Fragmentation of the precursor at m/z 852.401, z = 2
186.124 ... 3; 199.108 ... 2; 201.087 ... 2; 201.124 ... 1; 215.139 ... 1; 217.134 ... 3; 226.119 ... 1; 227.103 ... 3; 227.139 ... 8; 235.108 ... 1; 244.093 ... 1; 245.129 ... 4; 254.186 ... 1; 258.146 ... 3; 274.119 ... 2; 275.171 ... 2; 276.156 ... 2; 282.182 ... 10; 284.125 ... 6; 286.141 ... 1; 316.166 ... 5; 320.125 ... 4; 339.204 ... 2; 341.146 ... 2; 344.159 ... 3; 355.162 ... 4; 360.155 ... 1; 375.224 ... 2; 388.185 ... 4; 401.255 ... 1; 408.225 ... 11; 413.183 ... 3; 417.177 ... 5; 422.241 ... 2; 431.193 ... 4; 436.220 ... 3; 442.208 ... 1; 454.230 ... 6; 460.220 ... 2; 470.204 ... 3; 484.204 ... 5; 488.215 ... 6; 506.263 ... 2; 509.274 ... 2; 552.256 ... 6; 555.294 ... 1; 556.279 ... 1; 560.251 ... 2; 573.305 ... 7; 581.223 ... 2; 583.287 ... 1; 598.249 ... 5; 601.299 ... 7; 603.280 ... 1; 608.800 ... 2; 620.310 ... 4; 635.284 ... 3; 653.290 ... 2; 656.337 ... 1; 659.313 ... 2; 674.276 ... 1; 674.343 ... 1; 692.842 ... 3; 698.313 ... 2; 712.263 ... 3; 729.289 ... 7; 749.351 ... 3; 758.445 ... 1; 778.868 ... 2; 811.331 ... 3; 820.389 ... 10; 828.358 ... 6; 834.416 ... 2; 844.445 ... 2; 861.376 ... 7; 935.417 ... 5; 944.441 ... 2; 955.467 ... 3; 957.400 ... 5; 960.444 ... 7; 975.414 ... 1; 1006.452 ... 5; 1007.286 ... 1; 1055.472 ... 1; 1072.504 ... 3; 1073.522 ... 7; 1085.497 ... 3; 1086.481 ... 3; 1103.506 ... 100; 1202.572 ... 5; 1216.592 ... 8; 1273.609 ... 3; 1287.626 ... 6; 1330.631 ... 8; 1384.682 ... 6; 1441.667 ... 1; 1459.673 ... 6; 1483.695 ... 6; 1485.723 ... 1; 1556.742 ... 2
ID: GDFPALPADAENMVEK
Est. probability: 99%
Mods: none
Backbone bonds with an ion: 12 of 15
From protein: Serine/threonine protein kinase KIN1 (KIN1, P13185)
Residues: 709-724
Precursor neutral mass: 1702.787 Da
Fragment ions: y2+ +EK 276.156, y3+ +V 375.224, y4+ +M 506.263, y5+ +N 620.310, y6+ +E 749.351, y7+ +A 820.389, y8+ +D 935.417, y9+ +A 1006.452, y10+ +P 1103.506, y10++ 552.256, y11+ +L 1216.592, y11++ 608.800, y12+ +A 1287.626, y13+ +P 1384.682, y13++ 692.842, b3+ +GDF 320.125, b4+ +P 417.177, b5+ +A 488.215, b6+ +L 601.299, y2-H2O+ 258.146, y5-NH3+ 603.280, y10-H2O+ 1085.497, y10-NH3+ 1086.481, b5-H2O+ 470.204, b6-H2O+ 583.287, a5+ 460.220, a6+ 573.305, int AE 201.087, int FP-CO 217.134, int EN 244.093, int FP 245.129, int PAL 282.182, int PAD 284.125, int FPA 316.166, int PADA 355.162, int DFP 360.155, int DFPA 431.193, int PADAE 484.204, int PADAEN 598.249

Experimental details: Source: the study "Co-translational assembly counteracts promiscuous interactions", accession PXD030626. The sample derives from Saccharomyces cerevisiae. Sample conditions: material: affinity pull-down eluate. Protein cleavage by trypsin. The instrument in this experiment was Orbitrap Fusion Lumos. These are deconvoluted peaks, so an ion of higher charge, the precursor included, can appear at its 1+ m/z.